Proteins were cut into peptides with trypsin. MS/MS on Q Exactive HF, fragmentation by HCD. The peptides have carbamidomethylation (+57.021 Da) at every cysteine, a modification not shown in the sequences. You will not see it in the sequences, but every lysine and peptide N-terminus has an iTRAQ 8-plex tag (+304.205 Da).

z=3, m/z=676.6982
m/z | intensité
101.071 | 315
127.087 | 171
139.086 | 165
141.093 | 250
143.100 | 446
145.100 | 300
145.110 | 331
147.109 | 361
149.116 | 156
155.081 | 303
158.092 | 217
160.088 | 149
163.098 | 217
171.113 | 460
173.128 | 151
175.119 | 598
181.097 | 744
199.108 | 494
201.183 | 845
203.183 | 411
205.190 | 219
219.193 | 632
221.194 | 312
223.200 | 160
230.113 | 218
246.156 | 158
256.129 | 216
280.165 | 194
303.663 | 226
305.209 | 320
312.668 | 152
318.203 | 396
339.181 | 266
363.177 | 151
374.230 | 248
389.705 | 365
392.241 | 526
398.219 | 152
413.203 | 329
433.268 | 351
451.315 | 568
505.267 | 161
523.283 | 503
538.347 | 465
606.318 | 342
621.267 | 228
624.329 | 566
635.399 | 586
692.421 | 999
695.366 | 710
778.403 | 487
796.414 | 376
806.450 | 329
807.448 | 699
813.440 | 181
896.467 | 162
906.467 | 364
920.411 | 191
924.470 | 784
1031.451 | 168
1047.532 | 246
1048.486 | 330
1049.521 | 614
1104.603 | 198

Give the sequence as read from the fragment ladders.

The precursor is at m/z 676.6982, its charge is 3+, and its neutral mass is 2027.073 Da.

y ions, from the C-terminus, starting at water plus a proton (19.018):
y1 451.315: +432.297 = K(+304.21)
y2 538.347: +87.032 = S
y3 635.399: +97.052 = P
y4 692.421: +57.022 = G
y5 807.448: +115.027 = D
Step from the last y ion to MH+: 1220.63 = an unassigned stretch

b series read N-terminus first; origin at a proton (1.007):
b1 392.241: +391.234 = S with the terminal +304.21
b2 523.283: +131.042 = M
b3 624.329: +101.046 = T
b4 695.366: +71.037 = A
b5 796.414: +101.048 = T
b6 924.470: +128.056 = Q

The complement of y 807.448 lies 297.17 from b 924.470: an unassigned stretch

Combined: SMTATQ[297.17 Da]DGPSK. These steps give only the mass of each gap.

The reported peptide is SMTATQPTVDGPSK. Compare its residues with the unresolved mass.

297.17 Da is PTV, whose residues add up to 297.169.
Calculated mass 2027.082 Da; observed 2027.073 Da.

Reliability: 0.99
Assigned peaks: y1 = 451.315 | y2 = 538.347 | y3 = 635.399 | y3++ = 318.203 | y4 = 692.421 | y5 = 807.448 | b1 = 392.241 | b2 = 523.283 | b3 = 624.329 | b4 = 695.366 | b5 = 796.414 | b6 = 924.470 | b2-H2O = 505.267 | b3-H2O = 606.318 | b5-H2O = 778.403 | b6-H2O = 906.467 | int(PTVD) = 413.203 | immonium Q = 101.071 | intact tag = 305.209